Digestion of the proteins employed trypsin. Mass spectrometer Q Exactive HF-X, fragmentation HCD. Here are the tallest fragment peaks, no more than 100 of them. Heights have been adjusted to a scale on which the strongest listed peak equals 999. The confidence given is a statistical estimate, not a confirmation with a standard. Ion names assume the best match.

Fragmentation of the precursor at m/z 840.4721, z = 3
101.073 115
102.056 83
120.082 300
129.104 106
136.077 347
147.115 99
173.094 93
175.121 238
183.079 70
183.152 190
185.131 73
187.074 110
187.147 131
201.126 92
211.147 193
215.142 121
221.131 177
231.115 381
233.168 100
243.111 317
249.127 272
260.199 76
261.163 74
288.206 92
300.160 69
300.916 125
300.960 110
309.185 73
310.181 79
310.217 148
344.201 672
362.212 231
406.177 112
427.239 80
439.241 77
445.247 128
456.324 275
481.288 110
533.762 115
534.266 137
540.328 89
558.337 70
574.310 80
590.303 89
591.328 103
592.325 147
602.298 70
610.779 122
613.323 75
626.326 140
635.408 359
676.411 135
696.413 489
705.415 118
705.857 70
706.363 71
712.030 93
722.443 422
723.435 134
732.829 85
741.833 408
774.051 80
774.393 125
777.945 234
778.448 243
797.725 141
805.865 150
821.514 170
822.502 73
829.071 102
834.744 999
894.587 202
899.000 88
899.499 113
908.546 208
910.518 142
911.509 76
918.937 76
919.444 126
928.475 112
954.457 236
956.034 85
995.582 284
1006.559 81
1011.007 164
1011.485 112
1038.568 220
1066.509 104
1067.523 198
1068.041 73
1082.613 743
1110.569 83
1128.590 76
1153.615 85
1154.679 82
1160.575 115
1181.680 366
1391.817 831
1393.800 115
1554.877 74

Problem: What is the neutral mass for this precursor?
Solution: The calculation (m/z − 1.00728) × 3 returns 2518.394 Da.

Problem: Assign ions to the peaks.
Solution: 120.082 = imm. F, 136.077 = imm. Y, 175.121 = y1, 183.152 = internal PI-CO, 187.147 = internal TL-CO, 211.147 = internal PI, 215.142 = internal TL, 221.131 = a2, 231.115 = b2-H2O, 243.111 = internal NGA, 249.127 = b2, 261.163 = y4-NH3 2+, 288.206 = y2, 310.217 = internal PIV, 344.201 = b3-H2O, 362.212 = b3, 406.177 = internal NGAY, 445.247 = internal AYPI, 592.325 = b5-H2O, 635.408 = y5, 696.413 = y13 2+, 705.415 = y6-NH3, 722.443 = y6, 777.945 = y14 2+, 778.448 = y14 2+ isotope, 821.514 = y7, 899.000 = y17 2+, 899.499 = y17 2+ isotope, 908.546 = y8, 995.582 = y9, 1082.613 = y10, 1110.569 = b10-H2O, 1128.590 = b10, 1181.680 = y11, 1391.817 = y13, 1554.877 = y14

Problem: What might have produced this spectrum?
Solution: FTLFTINGAYPIVSSSVSPHLLR, near certain

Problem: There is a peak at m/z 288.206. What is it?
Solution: The m/z 288.206 peak is y2, meaning the last 2 residues (LR), charge 1+.

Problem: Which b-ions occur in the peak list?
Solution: b2, b3 and b10.

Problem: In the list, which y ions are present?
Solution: y1, y2, y5, y6, y7, y8, y9, y10, y11, y13, y14 and y17.

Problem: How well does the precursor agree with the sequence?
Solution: The theoretical m/z is 840.4601, which gives an error of +14.3 ppm.